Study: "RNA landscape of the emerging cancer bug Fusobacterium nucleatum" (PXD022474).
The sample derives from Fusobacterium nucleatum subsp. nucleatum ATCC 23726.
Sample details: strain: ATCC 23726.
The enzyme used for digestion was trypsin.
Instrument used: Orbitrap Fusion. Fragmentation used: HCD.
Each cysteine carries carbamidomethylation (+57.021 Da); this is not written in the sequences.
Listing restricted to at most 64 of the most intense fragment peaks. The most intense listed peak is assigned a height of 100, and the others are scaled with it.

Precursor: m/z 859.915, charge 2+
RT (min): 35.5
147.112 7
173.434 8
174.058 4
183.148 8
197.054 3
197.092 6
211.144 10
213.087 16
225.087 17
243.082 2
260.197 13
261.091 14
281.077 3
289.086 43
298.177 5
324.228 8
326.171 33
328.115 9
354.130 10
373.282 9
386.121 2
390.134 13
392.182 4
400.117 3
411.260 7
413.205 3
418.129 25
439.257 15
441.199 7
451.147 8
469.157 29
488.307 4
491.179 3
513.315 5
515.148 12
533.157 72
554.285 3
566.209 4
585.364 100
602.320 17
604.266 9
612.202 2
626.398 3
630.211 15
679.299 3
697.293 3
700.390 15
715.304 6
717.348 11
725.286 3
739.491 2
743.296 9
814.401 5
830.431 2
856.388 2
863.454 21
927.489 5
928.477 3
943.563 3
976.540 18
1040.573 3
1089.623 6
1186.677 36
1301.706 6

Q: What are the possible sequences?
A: (+26)-M(ox)DEDPLLYDPDIIK
How sure: fairly high, 90%

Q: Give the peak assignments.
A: y1 147.11, b1 174.06, int. PL-CO 183.15, int. PL 211.14, int. DP 213.09, b2-CH4SO 225.09, y2 260.20, a2 261.09, b2 289.09, int. PLL 324.23, int. DPL 326.17, int. DPD 328.12, b3-CH4SO 354.13, y3 373.28, a3 390.13, int. LYD 392.18, b3-H2O 400.12, b3 418.13, int. DPLL 439.26, int. DPDI 441.20, b4-CH4SO 469.16, y4 488.31, int. YDPD 491.18, b4-H2O 515.15, b4 533.16, b5-CH4SO 566.21, y5 585.36, int. PLLYD 602.32, b5-H2O 612.20, b5 630.21, b6-CH4SO 679.30, y6 700.39, a6 715.30, b6-H2O 725.29, b6 743.30, y7 863.45, y8 976.54, y9 1089.62, y10 1186.68, y11 1301.71

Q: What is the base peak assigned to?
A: m/z 585.364 represents y5, namely the last 5 residues (PDIIK), charge 1+.

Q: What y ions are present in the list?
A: y1, y2, y3, y4, y5, y6, y7, y8, y9, y10 and y11.

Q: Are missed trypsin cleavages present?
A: No site was missed.

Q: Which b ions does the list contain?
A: b1, b2, b3, b4, b5 and b6.